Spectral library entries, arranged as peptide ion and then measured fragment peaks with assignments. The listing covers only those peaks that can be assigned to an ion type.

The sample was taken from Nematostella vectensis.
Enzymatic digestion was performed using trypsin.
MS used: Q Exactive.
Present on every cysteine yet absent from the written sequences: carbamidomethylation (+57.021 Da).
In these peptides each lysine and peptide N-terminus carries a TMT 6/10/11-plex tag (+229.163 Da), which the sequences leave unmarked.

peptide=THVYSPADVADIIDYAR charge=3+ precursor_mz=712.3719
<pre>
110.071   269 Imm-H
136.075   3518 Imm-Y
141.102   1165 internal-PA-CO
157.097   443 internal-SP-CO
169.096   1266 internal-PA
175.118   2445 y1
185.091   751 internal-SP
187.107   634 internal-DV-CO
201.122   584 internal-DI-CO
215.102   364 internal-DV
223.107   224 internal-YS-CO
229.117   413 internal-DI
229.129   662 y2-NH3
230.169   805 intact tag
246.155   467 y2
251.102   581 internal-YS
256.128   626 internal-SPA
279.096   230 internal-DY
284.123   6245 internal-PAD
300.154   369 internal-ADI
331.216   1078 b1
342.201   331 internal-DII
371.155   1804 internal-SPAD
383.191   632 internal-PADV
392.193   379 y3-NH3
440.280   1774 a2
450.265   444 b2-H2O
468.275   8774 b2
507.217   422 y4-NH3
524.244   1608 y4
539.348   1539 a3
567.343   7524 b3
569.254   481 internal-PADVAD
637.328   2510 y5
702.411   1320 a4
730.406   4556 b4
750.411   3145 y6
789.443   858 a5
799.427   5903 b5-H2O
817.433   10000 b5
865.438   3403 y7
896.480   436 b6-H2O
914.490   653 b6
936.474   4775 y8
985.527   740 b7
1035.543   1892 y9
1082.544   770 b8-H2O
1100.554   5913 b8
1150.569   1893 y10
1199.622   284 b9
1221.606   919 y11
1318.658   1217 y12
1385.682   392 b11
1405.688   391 y13
</pre>
Confidence: 99%